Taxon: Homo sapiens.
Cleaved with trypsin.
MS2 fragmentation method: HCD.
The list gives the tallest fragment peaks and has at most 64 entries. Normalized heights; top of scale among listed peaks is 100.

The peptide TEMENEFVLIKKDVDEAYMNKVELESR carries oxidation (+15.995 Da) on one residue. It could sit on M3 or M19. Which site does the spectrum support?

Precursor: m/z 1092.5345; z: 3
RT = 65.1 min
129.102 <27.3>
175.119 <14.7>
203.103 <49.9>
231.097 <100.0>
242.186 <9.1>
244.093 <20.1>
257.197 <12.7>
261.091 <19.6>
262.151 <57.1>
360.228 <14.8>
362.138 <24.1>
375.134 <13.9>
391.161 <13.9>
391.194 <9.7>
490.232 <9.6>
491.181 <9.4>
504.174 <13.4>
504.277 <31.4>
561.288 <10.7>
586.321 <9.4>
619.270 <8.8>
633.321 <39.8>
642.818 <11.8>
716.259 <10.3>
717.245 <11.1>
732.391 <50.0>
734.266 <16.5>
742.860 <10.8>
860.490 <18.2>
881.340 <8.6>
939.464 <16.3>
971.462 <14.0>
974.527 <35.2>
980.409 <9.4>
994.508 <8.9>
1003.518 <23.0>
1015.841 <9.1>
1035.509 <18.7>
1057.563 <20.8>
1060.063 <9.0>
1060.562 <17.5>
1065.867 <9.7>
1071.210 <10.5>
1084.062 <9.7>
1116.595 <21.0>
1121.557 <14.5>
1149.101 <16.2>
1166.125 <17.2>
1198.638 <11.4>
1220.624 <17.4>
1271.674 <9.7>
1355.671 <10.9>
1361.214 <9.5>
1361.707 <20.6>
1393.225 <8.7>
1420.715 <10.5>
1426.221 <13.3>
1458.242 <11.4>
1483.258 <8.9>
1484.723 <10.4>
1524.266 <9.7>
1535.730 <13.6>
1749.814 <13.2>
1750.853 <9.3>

Supporting ion data: b(3) at 362.138, b(6) at 734.266 and y(17)²⁺ at 1035.509. Fit: M19, not M3. site: M19 | peptide: TEMENEFVLIKKDVDEAYM(ox)NKVELESR.

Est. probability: 99%
Annotated peaks: 175.119 = y(1) | 203.103 = a(2) | 231.097 = b(2) | 242.186 = internal-IK | 244.093 = internal-EN | 257.197 = internal-KK | 261.091 = internal-EM | 262.151 = y(2) | 360.228 = internal-FVL | 362.138 = b(3) | 375.134 = internal-MEN | 391.161 = internal-NEF | 391.194 = y(3) | 490.232 = internal-NEFV | 491.181 = b(4) | 504.174 = internal-EMEN | 504.277 = y(4) | 561.288 = y(9)²⁺ | 633.321 = y(5) | 642.818 = y(10)²⁺ | 716.259 = b(6)-H2O | 717.245 = b(6)-NH3 | 732.391 = y(6) | 734.266 = b(6) | 742.860 = y(12)²⁺ | 860.490 = y(7) | 881.340 = b(7) | 939.464 = y(16)-CH4SO²⁺ | 971.462 = y(16)²⁺ | 974.527 = y(8) | 980.409 = b(8) | 1003.518 = y(17)-CH4SO²⁺ | 1015.841 = y(25)³⁺ | 1035.509 = y(17)²⁺ | 1057.563 = y(9)-CH4SO | 1121.557 = y(9) | 1220.624 = y(10)-CH4SO | 1271.674 = y(21)²⁺ | 1355.671 = y(11) | 1361.214 = y(23)-CH4SO²⁺ | 1361.707 = y(23)-CH4SO²⁺+i | 1393.225 = y(23)²⁺ | 1420.715 = y(12)-CH4SO | 1484.723 = y(12) | 1535.730 = y(13)-CH4SO